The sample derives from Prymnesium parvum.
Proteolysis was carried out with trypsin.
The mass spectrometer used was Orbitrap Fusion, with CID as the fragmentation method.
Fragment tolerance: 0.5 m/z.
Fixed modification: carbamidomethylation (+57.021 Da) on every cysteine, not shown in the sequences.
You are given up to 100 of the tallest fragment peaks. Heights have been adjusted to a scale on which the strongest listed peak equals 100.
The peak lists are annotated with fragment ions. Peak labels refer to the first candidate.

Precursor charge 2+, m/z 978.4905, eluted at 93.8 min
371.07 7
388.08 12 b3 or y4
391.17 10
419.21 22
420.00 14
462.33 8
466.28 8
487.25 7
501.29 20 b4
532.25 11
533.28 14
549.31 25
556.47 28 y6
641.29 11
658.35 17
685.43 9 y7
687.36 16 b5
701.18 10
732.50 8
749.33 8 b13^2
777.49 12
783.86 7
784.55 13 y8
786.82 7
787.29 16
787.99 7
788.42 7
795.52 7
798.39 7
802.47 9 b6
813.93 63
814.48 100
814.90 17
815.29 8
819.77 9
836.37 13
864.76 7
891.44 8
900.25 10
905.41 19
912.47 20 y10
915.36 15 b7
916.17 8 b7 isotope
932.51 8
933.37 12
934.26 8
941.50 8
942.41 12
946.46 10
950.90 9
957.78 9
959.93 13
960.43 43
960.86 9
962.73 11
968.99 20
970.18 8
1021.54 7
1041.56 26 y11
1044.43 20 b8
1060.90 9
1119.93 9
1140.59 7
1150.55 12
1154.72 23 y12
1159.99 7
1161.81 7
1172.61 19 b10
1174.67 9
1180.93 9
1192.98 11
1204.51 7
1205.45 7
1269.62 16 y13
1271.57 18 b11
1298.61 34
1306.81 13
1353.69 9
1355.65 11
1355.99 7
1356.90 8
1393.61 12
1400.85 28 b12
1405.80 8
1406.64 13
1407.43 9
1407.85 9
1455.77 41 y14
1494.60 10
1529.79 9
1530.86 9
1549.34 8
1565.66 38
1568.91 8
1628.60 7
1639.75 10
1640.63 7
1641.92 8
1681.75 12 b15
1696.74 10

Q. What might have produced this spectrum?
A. YSHIWDIEGAVEPAIGAK
Confidence in the match: near certain, 99%

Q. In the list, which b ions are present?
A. b4, b5, b6, b7, b8, b10, b11, b12, b13 and b15.